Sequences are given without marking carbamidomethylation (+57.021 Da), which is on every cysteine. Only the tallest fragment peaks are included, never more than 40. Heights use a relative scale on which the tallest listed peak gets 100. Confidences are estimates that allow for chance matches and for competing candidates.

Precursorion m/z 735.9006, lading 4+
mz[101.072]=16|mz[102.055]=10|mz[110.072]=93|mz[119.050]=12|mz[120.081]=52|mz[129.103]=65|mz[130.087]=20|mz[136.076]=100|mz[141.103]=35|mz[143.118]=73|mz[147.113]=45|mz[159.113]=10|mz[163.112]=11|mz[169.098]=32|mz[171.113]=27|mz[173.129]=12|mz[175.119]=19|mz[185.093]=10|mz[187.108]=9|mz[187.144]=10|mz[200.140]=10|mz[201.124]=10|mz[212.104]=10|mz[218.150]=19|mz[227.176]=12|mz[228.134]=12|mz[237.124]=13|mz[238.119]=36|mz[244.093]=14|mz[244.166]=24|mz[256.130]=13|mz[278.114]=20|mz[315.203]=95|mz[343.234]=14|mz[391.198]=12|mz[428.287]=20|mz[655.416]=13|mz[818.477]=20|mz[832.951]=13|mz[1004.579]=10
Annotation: none made
Rank 1: unassigned

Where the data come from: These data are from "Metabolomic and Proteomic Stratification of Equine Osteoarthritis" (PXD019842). Sample source (organism): Equus caballus. Recorded for this sample: material: synovial fluid; extract: native (no depletion). The digesting enzyme was trypsin. Data acquired on Q Exactive.